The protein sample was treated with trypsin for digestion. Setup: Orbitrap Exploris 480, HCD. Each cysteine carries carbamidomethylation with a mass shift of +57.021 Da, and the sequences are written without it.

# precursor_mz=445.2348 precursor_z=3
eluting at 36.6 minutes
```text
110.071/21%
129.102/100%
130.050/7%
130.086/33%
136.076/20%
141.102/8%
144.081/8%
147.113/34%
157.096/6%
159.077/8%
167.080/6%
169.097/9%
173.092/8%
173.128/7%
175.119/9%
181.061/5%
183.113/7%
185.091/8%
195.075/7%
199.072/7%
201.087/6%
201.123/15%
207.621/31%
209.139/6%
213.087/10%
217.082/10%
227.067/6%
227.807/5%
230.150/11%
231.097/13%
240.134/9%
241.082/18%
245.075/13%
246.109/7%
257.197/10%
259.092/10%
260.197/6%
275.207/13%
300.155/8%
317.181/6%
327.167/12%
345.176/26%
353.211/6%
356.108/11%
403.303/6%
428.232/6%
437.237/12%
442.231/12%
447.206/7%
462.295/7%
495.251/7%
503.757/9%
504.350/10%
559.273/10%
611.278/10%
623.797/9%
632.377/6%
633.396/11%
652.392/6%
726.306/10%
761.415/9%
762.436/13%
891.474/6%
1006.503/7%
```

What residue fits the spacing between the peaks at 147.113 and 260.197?
The interval measures 113.084 and matches leucine or isoleucine (L/I), residue mass 113.084.

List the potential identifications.
EEVRDDKTTIK
Reliability: 99%

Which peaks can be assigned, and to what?
129.102 y1-18 | 130.086 y1-17 | 147.113 y1 | 231.097 a2 | 241.082 b2-18 | 259.092 b2 | 260.197 y2 | 353.211 y6^2+ | 462.295 y4 | 611.278 b5-18 | 726.306 b6-18
Further peaks fit a co-eluting peptide: VTGSPAEEDEEETKKK [z=4] - 201.123 b2 | 275.207 y2 | 345.176 b4 | 403.303 y3 | 442.231 b5 | 504.350 y4 | 633.396 y5 | 762.436 y6 | 891.474 y7 | 1006.503 y8